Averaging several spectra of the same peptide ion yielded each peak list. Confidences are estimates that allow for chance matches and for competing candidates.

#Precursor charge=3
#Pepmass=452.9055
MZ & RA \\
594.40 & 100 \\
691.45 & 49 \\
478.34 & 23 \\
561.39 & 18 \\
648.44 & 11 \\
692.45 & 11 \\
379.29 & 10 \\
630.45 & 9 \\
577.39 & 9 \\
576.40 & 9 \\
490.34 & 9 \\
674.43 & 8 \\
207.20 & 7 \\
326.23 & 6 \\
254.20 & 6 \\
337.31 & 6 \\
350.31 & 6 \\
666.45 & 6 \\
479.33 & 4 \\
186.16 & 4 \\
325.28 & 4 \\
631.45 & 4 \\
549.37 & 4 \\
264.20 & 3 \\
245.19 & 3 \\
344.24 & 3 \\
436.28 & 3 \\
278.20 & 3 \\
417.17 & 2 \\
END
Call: GHIVATSPSFANR (good, 90%)
Modifications: none; Calculated mass: 1355.6946 Da; Bond coverage: 4 of 12; Stretches of unproven order: G1-A5, T6-S7, F10-R13
Peak identities:
254.20	y4²⁺
337.31	y6-H2O²⁺
379.29	a4
478.34	b5
479.33	b5+i
490.34	y4-NH3 or b10-H2O²⁺
561.39	b6-H2O
576.40	y5-H2O
577.39	y5-NH3
594.40	y5
648.44	b7-H2O
666.45	b7
674.43	y6-NH3
691.45	y6
692.45	y6+i

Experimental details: Sample species: Zea mays. The fragmentation method was HCD. Fragment tolerance: 0.5 m/z.